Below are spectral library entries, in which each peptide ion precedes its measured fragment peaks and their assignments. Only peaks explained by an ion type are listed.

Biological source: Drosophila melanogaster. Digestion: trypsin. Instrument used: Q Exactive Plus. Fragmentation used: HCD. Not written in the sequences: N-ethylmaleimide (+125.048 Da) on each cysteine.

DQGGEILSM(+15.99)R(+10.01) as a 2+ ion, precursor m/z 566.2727
1. 84.0451 (13) imm(E-18)
2. 86.0972 (41) imm(L/I)
3. 88.0400 (21) a1
4. 102.0555 (11) imm(E)
5. 185.1277 (11) y1
6. 201.1236 (10) internal LS
7. 216.0977 (15) a2
8. 226.0827 (22) b2-18
9. 227.0665 (36) b2-17
10. 244.0933 (91) b2
11. 301.1149 (19) b3
12. 341.1103 (10) b4-17
13. 355.1972 (9) y3-64
14. 419.1953 (47) y3
15. 468.2819 (16) y4-64
16. 470.1527 (7) b5-17
17. 487.1796 (12) b5
18. 499.7546 (7) y9-18^2
19. 532.2794 (57) y4
20. 581.3649 (13) y5-64
21. 645.3641 (31) y5
22. 767.4266 (8) y7-64
23. 774.4089 (12) y6
24. 824.4514 (62) y8-64
25. 831.4280 (24) y7
26. 888.4492 (100) y8
Posterior probability: 99%

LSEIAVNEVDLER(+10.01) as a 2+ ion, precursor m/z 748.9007
1. 173.1288 (17) a2
2. 183.1131 (27) b2-18
3. 185.1278 (41) y1
4. 201.1236 (30) b2
5. 312.1555 (49) b3-18
6. 330.1662 (53) b3
7. 401.2032 (20) internal SEIA
8. 415.2557 (15) a4
9. 427.2547 (17) y3
10. 443.2505 (15) b4
11. 542.2832 (17) y4
12. 641.3512 (17) y5
13. 770.3919 (14) y6
14. 884.4354 (73) y7
15. 983.5055 (65) y8
16. 1054.5417 (100) y9
17. 1167.6260 (23) y10
Posterior probability: 99%

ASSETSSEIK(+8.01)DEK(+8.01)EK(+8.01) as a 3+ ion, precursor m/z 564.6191
1. 131.0819 (27) a2
2. 137.1168 (27) y1-18
3. 155.1272 (10) y1
4. 159.0768 (29) b2
5. 175.0719 (4) internal SS
6. 189.0872 (6) internal TS
7. 217.0822 (10) internal SE
8. 228.0981 (8) b3-18
9. 284.1695 (8) y2
10. 420.2791 (5) y3
11. 457.2737 (5) y7^2
12. 511.9284 (5) y13^3
13. 608.8307 (14) y10^2
14. 650.3468 (4) y11-18^2
15. 650.8461 (4) y11-18^2+i
16. 659.3528 (52) y11^2
17. 664.3497 (6) y5
18. 714.8693 (15) y12-18^2
19. 723.8738 (24) y12^2
20. 758.3828 (15) y13-18^2
21. 767.3899 (100) y13^2
22. 800.4570 (5) y6
23. 801.9030 (4) y14-18^2
24. 810.9063 (32) y14^2
Posterior probability: 99%